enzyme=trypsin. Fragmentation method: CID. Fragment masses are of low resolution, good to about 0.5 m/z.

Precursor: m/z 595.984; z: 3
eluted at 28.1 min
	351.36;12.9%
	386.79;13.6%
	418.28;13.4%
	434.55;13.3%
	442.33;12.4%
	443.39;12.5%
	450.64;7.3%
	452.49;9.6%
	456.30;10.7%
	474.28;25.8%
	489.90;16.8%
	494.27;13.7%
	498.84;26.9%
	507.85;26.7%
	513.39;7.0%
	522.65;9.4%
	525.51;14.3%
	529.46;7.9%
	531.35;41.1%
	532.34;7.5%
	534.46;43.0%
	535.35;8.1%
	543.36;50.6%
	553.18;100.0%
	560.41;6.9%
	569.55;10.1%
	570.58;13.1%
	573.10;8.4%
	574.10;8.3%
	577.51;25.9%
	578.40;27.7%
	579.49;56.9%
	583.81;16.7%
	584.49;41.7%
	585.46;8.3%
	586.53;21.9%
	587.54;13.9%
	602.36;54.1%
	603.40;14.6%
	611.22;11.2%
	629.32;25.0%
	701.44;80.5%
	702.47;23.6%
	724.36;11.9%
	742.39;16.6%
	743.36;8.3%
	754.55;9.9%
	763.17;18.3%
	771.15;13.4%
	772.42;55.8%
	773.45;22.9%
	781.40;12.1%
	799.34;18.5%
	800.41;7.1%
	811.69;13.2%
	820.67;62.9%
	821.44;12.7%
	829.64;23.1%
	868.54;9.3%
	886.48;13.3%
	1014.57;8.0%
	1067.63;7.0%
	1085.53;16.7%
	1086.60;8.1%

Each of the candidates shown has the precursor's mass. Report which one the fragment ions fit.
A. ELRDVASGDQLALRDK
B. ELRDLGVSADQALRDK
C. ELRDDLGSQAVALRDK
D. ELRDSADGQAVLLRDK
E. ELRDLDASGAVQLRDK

Answer: C
The b and y ion matches total 9 for A, 6 for B, 22 for C, 7 for D and 11 for E.

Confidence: near certain, 99%
Peak labels: 418.28 is y3, 531.35 is y4, 602.36 is y5, 701.44 is y6, 351.36 is y6++, 450.64 is y8++, 494.27 is y9++, 579.49 is y11++, 553.18 is y15+++, 629.32 is b5, 742.39 is b6, 799.34 is b7, 886.48 is b8, 1014.57 is b9, 507.85 is b9++, 1085.53 is b10, 543.36 is b10++, 763.17 is b14++, 820.67 is b15++, 513.39 is y4-H2O, 724.36 is b6-H2O, 781.40 is b7-H2O, 1067.63 is b10-H2O, 534.46 is b10-H2O++, 583.81 is b11-H2O++, 386.79 is y7++ or y11+++, 772.42 is y7 or y14++, 532.34 is y4 M+1, 603.40 is y5 M+1, 702.47 is y6 M+1, 743.36 is b6 M+1, 800.41 is b7 M+1, 1086.60 is b10 M+1